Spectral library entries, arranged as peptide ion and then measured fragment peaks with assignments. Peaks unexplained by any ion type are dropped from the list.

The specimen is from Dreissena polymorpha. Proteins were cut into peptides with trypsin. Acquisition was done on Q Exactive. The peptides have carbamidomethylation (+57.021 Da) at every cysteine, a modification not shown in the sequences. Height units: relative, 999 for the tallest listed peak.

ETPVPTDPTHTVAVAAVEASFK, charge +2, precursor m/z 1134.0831
pk 169.133 403 <int PV-CO>
pk 171.112 100 <int VA>
pk 197.128 240 <int PV>
pk 213.087 168 <b2-H2O>
pk 231.097 73 <b2>
pk 242.149 69 <int AVA>
pk 294.181 189 <y2>
pk 296.123 89 <int PTD-H2O>
pk 310.140 378 <b3-H2O>
pk 314.134 366 <int PTD>
pk 328.152 139 <b3>
pk 381.212 334 <y3>
pk 399.224 95 <a4>
pk 409.210 88 <b4-H2O>
pk 427.221 82 <b4>
pk 452.250 247 <y4>
pk 510.258 129 <int PVPTD>
pk 581.294 299 <y5>
pk 649.292 42 <int PTDPTH>
pk 680.361 127 <y6>
pk 751.402 120 <y7>
pk 764.410 169 <y15^2>
pk 794.400 71 <b16^2>
pk 822.433 228 <y8>
pk 911.972 206 <y18-H2O^2>
pk 920.977 999 <y18^2>
pk 992.540 248 <y10>
pk 1019.034 260 <y20^2>
pk 1091.606 200 <y11>
pk 1125.079 298 <p-H2O^2>
pk 1192.661 249 <y12>
pk 1328.647 62 <b13-H2O>
pk 1427.701 66 <b14-H2O>
pk 1527.815 577 <y15>
pk 1743.887 69 <y17>
pk 1840.955 440 <y18>
Estimated probability: 99%

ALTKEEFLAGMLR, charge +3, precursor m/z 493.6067
pk 104.053 72 <M immonium>
pk 120.081 596 <F immonium>
pk 129.066 26 <int AG>
pk 157.134 320 <a2>
pk 158.092 68 <y1-NH3>
pk 175.119 362 <y1>
pk 185.129 131 <b2>
pk 212.140 40 <int TK-H2O>
pk 215.138 39 <int LT>
pk 230.150 122 <int TK>
pk 259.093 63 <int EE>
pk 260.108 81 <int AGM>
pk 271.175 124 <y2-NH3>
pk 288.203 97 <y2>
pk 359.192 41 <int TKE>
pk 406.161 51 <int EEF>
pk 419.244 107 <y3>
pk 459.238 45 <y4-NH3>
pk 476.265 739 <y4>
pk 488.238 26 <int TKEE>
pk 525.304 46 <b5-H2O>
pk 530.279 42 <y5-NH3>
pk 534.255 55 <int KEEF>
pk 543.311 45 <b5>
pk 547.302 999 <y5>
pk 654.348 42 <b6-H2O>
pk 660.386 174 <y6>
pk 672.359 179 <b6>
pk 791.431 51 <a7>
pk 801.415 81 <b7-H2O>
pk 807.450 43 <y7>
pk 819.425 235 <b7>
pk 936.491 74 <y8>
pk 1065.543 119 <y9>
Estimated probability: 99%

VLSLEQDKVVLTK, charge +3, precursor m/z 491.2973
pk 102.055 147 <E immonium>
pk 129.102 999 <y1-H2O>
pk 130.086 456 <y1-NH3>
pk 147.113 574 <y1>
pk 185.165 900 <a2>
pk 213.159 202 <b2>
pk 230.150 62 <y2-H2O>
pk 248.161 419 <y2>
pk 361.242 196 <y3>
pk 457.277 55 <y8-NH3^2>
pk 460.319 165 <y4>
pk 521.300 188 <y9-H2O^2>
pk 530.306 137 <y9^2>
pk 559.381 64 <y5>
pk 586.847 70 <y10^2>
pk 630.361 424 <y11^2>
pk 654.384 60 <b12-H2O^2>
pk 686.901 119 <y12^2>
pk 802.504 150 <y7>
pk 913.525 134 <y8-NH3>
pk 930.560 130 <y8>
pk 1059.601 191 <y9>
Estimated probability: 99%

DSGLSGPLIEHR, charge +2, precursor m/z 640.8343
pk 102.055 133 <E immonium>
pk 110.072 999 <H immonium>
pk 112.087 82 <R-NH3 immonium>
pk 175.119 703 <y1>
pk 185.056 79 <b2-H2O>
pk 242.077 385 <b3-H2O>
pk 260.087 198 <b3>
pk 312.177 247 <y2>
pk 441.223 151 <y3>
pk 554.298 68 <y4>
pk 764.434 234 <y6>
pk 821.456 366 <y7>
pk 908.494 646 <y8>
Estimated probability: 99%

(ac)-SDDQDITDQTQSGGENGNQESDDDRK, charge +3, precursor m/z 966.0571
pk 203.066 259 <int SD>
pk 227.066 785 <b2-H2O>
pk 230.115 188 <int QT>
pk 231.061 852 <int DD>
pk 244.092 999 <int DQ>
pk 303.214 902 <y2>
pk 342.093 691 <b3-H2O>
pk 359.119 837 <int DDQ>
pk 360.104 623 <b3>
pk 418.240 217 <y3>
pk 474.145 744 <int DDQD>
pk 533.270 265 <y4>
pk 585.179 731 <b5-H2O>
pk 603.188 729 <b5>
pk 648.301 223 <y5>
pk 735.326 777 <y6>
pk 804.328 193 <y15^2>
pk 918.886 192 <y17^2>
pk 919.385 239 <y17^2 13C>
pk 974.407 654 <y8-H2O>
pk 992.424 192 <y8>
pk 1031.914 193 <y19-NH3^2>
pk 1082.444 331 <y20-NH3^2>
pk 1090.950 786 <y20^2>
pk 1163.481 327 <y10>
pk 1277.520 243 <y11>
pk 1463.598 221 <y13>
pk 1520.600 616 <y14>
pk 1590.635 202 <y15-NH3>
pk 1607.650 667 <y15>
Estimated probability: 99%